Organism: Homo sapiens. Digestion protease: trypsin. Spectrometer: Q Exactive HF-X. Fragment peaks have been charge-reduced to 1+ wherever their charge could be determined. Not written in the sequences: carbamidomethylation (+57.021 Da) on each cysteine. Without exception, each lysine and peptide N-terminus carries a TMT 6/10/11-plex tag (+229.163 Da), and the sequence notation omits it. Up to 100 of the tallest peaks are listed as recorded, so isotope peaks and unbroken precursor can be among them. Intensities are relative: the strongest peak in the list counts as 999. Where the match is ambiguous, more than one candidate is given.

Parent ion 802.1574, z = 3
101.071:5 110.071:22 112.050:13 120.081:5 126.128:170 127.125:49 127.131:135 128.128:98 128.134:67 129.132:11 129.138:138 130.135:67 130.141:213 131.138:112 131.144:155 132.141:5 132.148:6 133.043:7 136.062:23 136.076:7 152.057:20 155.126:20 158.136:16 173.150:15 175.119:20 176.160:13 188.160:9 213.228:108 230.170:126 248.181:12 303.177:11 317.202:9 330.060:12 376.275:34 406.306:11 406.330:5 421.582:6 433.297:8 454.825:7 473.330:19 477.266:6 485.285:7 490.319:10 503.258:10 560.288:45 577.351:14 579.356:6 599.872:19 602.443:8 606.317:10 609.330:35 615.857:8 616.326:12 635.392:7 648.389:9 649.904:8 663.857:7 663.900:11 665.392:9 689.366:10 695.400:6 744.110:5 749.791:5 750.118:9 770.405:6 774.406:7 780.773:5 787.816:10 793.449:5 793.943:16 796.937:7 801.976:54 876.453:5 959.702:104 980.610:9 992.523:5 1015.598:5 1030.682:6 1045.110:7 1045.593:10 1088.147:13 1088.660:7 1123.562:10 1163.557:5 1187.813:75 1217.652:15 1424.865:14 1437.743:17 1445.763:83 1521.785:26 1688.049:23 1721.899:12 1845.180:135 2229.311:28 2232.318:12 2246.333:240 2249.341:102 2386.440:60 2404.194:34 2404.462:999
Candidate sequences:
  NTDGKQDLDKLIK (confidence 0.90)
PTMs: only the fixed ones
Elemental formula: C95[13C]16H190N22[15N]4O31
Theoretical neutral mass: 2403.4508 Da
Matched intensity: 68%
Bonds covered: 6 of 12
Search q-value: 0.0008
Protein match: Sciellin (SCEL, O95171)
Residues: 481-493
Measured neutral mass: 2403.450 Da
Residues the ladder does not order: N1-T2, G4-D7, L8-D9
Annotated peaks:
ion	m/z
prec	2404.462
reporter	130.141
reporter	126.128
reporter	131.144
reporter	129.138
reporter	127.131
y10	1845.180
tag ion	230.170
reporter	131.138
y4	959.702
reporter	128.128
b9	1445.763
y6	1187.813
reporter	130.135
reporter	128.134
reporter	127.125
b3	560.288
b7^2+	609.330
y1	376.275
b7	1217.652
reporter	129.132
y11^2+	980.610
y3	602.443
reporter isotope	132.148
reporter isotope	132.141
Imm-Q	101.071